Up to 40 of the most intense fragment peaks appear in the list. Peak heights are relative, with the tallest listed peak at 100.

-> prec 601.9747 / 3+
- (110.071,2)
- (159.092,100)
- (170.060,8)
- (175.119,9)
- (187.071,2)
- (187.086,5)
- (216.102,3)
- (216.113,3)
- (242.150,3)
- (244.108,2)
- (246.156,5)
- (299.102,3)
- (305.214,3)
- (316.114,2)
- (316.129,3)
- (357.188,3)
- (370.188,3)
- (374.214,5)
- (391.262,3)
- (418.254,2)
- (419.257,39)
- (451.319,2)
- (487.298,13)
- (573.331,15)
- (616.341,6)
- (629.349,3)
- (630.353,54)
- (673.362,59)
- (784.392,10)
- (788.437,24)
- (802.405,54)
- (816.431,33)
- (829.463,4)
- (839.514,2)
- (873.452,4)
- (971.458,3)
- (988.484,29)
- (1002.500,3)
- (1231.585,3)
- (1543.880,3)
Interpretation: (tmtpro)-NPGGWWEGELQAR (0.99)
Error: -0.1 ppm
Explained intensity: 91%
Backbone bonds with an ion: 11 of 12
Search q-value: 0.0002
Organism: Rattus norvegicus
Neutral mass: 1802.902 Da
Order not shown by the fragments: P2-G3
Peak assignments: 159.092 imm. W, 673.362 y6, 630.353 b4, 802.405 y7, 419.257 b1, 816.431 b5, 988.484 y8, 788.437 a5, 573.331 b3, 487.298 y4, 784.392 y7-H2O, 175.119 y1, 616.341 y5, 374.214 y3, 246.156 y2, 391.262 a1, 971.458 y8-NH3, 357.188 y3-NH3, 242.150 int(LQ), 305.214 cleaved tag, 1231.585 y10, 316.129 int(WE), 216.113 int(GW-CO), 244.108 int(GW), 187.071 int(EG), 316.114 int(EGE)

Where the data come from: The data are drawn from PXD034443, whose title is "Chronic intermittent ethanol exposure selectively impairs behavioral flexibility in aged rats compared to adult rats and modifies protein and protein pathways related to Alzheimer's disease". Origin (species): Rattus norvegicus. Sample details: material: hippocampus; time: aged (70 weeks old at start); tmt mix: ethanol gavage and water gavage rats; fraction: 23. enzyme=trypsin. Analysis was carried out on Q Exactive HF.